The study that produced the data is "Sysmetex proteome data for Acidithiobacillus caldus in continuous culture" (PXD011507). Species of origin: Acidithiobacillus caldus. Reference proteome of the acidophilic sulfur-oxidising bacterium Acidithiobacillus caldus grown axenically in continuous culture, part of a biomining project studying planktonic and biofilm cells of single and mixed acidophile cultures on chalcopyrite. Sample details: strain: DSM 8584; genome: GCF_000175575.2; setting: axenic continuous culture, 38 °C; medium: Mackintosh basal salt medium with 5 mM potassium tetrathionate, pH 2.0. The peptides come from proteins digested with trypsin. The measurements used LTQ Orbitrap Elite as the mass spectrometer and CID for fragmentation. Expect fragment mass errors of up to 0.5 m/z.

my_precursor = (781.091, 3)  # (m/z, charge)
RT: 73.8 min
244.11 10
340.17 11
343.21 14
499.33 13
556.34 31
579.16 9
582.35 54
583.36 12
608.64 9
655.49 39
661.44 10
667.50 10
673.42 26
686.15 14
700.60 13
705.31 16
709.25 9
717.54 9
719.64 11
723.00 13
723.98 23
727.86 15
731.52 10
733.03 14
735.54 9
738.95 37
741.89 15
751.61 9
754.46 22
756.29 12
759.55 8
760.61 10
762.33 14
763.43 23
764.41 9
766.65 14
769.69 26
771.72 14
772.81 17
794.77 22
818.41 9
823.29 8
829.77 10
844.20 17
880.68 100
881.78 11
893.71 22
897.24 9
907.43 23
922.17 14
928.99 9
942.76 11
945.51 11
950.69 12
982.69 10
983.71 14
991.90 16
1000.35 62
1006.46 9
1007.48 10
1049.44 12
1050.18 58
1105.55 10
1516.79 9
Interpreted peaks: 244.11 (y2 +PK), 343.21 (y3 +V), 499.33 (y5 +GV), 556.34 (y6 +G), 655.49 (y7 +V), 754.46 (y8 +V), 608.64 (y12 2+), 731.52 (y14 2+ +FV), 880.68 (y18 2+), 1050.18 (y21 2+ +PLE), 340.17 (b3 +LEP), 582.35 (b5 +LE), 1516.79 (b14), 844.20 (b16 2+ +AV), 893.71 (b17 2+ +V), 922.17 (b18 2+ +G), 950.69 (b19 2+ +G), 1000.35 (b20 2+ +V), 661.44 (b6-H2O), 583.36 (b5 isotope)
Interpretation: LEPLEPGSGFVFENAVVGGVVPK (confidence 0.99)
Formula: C109H169N25O32 | Intensity explained: 47% | Source protein: Elongation factor G (fusA, A0A1E7YXP9) | Position in protein: 520-542 | Order not fixed by the main ion series: L1-E2, L4-E5, P6-G9, F10-V11, F12-N14, P22-K23